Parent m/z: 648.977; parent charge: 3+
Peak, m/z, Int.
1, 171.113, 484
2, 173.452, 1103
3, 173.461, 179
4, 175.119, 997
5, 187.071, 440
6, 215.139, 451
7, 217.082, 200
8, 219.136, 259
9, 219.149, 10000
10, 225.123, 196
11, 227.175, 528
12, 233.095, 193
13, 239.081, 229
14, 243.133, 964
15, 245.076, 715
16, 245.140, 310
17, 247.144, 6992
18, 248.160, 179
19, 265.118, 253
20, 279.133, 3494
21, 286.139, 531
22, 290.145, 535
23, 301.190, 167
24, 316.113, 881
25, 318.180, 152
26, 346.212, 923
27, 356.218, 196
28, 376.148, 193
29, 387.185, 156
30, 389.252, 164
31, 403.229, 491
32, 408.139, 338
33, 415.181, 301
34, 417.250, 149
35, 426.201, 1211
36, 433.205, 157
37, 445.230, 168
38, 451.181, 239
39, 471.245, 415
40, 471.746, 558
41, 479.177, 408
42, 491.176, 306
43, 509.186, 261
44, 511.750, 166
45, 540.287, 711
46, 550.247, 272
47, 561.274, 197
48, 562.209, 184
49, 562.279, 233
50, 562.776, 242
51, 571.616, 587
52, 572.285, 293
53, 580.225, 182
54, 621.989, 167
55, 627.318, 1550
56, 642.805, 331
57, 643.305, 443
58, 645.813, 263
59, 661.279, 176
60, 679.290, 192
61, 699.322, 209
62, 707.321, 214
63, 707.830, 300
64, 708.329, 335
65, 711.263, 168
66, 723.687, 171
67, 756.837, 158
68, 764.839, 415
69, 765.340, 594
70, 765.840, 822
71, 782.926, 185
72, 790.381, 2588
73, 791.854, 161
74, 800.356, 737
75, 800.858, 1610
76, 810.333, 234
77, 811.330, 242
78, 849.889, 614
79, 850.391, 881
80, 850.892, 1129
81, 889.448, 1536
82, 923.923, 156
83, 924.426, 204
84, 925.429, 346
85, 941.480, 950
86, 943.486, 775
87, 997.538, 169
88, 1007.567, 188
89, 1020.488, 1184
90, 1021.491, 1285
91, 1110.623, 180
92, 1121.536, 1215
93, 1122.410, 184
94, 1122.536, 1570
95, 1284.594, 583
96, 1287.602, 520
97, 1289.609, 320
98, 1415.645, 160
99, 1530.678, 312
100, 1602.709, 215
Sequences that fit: {"VFVADEYTMVYSHIDR": "99%"}
Mods: none
Bonds covered: 14 of 15
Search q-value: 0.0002
Stretches of unproven order: V1-F2
Fragment annotation: a2 219.149; b2 247.144; y6 790.381; y9 13C 1122.536; y5 627.318; y7 889.448; y8 13C 1021.491; y9 1121.536; y8 1020.488; y14^2 13C2 850.892; y1 175.119; b3 346.212; internal-ADE 316.113; y14^2 13C 850.391; y12^2 13C2 765.840; y13^2 800.356; internal-DE 245.076; y4 540.287; y14^2 849.889; y12^2 13C 765.340; y10 1284.594; y2 290.145; internal-VAD 286.139; y3 403.229; internal-VA 171.113; precursor-17^3 643.305; internal-AD 187.071; y12^2 764.839; internal-ADEY 479.177; b8 925.429; internal-DEY 408.139; y10^2 642.805; internal-VADE 415.181; internal-DEYT 509.186; internal-YT 265.118; y11^2 707.321; internal-DE-28 217.082; y9^2 561.274; internal-TM 233.095; y7^2 445.230; a4 389.252; internal-FVAD 433.205; y6-17^2 387.185; internal-FVA 318.180; b4 417.250

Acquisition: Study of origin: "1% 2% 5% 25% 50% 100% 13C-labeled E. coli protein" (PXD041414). Organism of origin: Escherichia coli. Escherichia coli was grown in M9 medium with glucose at several 13C atom abundances (natural abundance up to 99%) to provide partially labelled proteomes for developing and testing Aerith, a software tool that simulates and visualises isotopic envelopes of labelled peptides and metabolites. A few 50% runs were re-acquired with different precursor isolation windows. Sample conditions: material: cells; medium: M9 minimal medium with glucose; extract: TCA-acetone protein extract, FASP tryptic digest; treatment: 13C-glucose labelling; dose: 5% 13C atom abundance. The protease here was trypsin. Precursors were fragmented using HCD; instrument: Orbitrap Fusion.